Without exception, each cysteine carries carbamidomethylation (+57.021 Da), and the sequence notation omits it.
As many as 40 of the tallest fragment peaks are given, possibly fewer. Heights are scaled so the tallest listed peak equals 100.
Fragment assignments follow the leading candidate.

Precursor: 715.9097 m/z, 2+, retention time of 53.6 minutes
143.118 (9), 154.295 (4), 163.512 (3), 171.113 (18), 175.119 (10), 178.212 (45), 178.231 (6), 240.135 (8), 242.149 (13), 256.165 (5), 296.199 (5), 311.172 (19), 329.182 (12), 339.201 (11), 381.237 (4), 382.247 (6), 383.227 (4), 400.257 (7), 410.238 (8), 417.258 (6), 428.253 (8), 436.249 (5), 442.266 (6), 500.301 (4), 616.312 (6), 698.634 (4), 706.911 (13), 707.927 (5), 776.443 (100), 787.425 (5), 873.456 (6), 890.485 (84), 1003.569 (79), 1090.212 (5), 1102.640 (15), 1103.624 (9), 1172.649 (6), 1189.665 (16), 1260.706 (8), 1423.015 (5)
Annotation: y1 +R (175.12); y2 +K(+114.04) (417.26); y5 +PYV (776.44); y6 +N (890.49); y7 +L (1003.57); y8 +V (1102.64); y9 +S (1189.67); y10 +A (1260.71); b2 +VA (171.11); b3 +A (242.15); b4 +S (329.18); b5 +V (428.25); y6-17 (873.46); y9-17 (1172.65); b4-18 (311.17); b5-18 (410.24); a2 (143.12); a5 (400.26); prec-18^2+ (706.91)
Possible sequences:
- VAASVLNPYVK(+114.04)R (very strong, 99%)
PTMs: a diglycine remnant of ubiquitin on K11 | Calculated monoisotopic mass: 1429.8041 Da | Explained intensity: 74% | Cleavages seen: 8 of 11 | Protein match: ATP synthase peripheral stalk subunit OSCP, mitochondrial (ATP5PO, P48047) | Position in protein: 74-85 | Taxon: Homo sapiens | Order not fixed by the main ion series: V1-A2, P8-V10

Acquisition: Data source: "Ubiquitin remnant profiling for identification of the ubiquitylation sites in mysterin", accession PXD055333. The specimen is from Homo sapiens. Sample conditions: strain: HEK293T; material: cells; genotype: mysterin RING finger and ATPase mutant (H4014N/K2426A/K2775A) overexpression; extract: K-ε-GG ubiquitin remnant peptide enrichment. Digestion of the proteins employed trypsin. Instrument: Orbitrap Fusion Lumos, HCD.